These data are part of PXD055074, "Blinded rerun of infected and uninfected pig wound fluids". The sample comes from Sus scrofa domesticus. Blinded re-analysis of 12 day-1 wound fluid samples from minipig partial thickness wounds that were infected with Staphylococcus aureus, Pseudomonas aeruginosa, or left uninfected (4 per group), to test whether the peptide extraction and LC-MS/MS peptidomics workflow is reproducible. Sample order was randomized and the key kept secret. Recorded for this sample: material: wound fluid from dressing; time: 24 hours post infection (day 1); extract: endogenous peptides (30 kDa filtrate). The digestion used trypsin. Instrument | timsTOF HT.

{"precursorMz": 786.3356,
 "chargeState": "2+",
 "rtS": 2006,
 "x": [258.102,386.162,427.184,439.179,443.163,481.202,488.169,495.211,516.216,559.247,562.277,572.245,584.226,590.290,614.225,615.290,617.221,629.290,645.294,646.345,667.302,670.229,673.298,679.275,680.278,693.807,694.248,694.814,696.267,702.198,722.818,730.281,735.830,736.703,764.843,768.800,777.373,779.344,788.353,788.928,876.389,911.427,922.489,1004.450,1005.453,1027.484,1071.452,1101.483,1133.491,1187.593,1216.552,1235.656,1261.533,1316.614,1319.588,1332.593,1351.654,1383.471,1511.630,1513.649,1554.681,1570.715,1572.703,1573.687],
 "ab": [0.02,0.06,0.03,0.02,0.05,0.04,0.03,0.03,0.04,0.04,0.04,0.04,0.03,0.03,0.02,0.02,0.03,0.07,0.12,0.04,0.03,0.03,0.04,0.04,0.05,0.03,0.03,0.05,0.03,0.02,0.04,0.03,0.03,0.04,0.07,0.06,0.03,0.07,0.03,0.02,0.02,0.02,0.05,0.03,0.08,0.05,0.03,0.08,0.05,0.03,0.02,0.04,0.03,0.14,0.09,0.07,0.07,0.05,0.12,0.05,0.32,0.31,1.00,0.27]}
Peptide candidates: {"QAWFIDNEEQEY": "50%"}
Peak annotations: y3 at 439.18; b4-NH3 at 516.22; b5 at 646.35; b8 at 1004.45; b9 at 1133.49; b10 at 1261.53